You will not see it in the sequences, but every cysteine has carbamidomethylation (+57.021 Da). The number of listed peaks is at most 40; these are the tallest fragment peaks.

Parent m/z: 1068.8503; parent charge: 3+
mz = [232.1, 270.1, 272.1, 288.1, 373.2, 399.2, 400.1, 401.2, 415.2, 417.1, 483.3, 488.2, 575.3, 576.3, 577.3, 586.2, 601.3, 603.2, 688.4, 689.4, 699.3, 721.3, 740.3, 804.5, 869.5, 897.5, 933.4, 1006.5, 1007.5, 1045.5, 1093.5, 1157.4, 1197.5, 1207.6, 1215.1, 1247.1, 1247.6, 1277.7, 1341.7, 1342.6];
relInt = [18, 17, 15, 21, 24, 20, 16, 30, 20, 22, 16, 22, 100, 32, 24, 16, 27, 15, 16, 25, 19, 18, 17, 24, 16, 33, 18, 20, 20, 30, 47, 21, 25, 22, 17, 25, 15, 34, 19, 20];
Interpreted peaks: y5 = 577.3; y8 = 804.5; y9 = 933.4; y11 = 1157.4; y13 = 1341.7; y17^3 = 586.2; y28^3 = 1007.5; b4 = 415.2; b6 = 601.3; y17-18^2 = 869.5; y13 M+1 = 1342.6
Leading candidate: IAETGEIVYNEETDEAVALSHEAGVIAM(+15.99)AR
Reliability: 90%
Could also be: none close
Modified residues: oxidation on M28; Formula: C136H218N36O51S; Calculated mass: 3203.5292 Da; Error: -0.1 ppm; Matched intensity: 24%; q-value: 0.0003; Species: Trichodesmium erythraeum; Residues whose order the peaks leave open: I1-A2, E3-T4, G5-E6, I7-T13, D14-V17, A18-L19, S20-H21, A23-V25, I26-R30

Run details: The sample is from Trichodesmium erythraeum IMS101. Sample details: strain: IMS101. Protease used: trypsin. Which instrument? Orbitrap Fusion. Fragment m/z values are accurate only to about 0.5.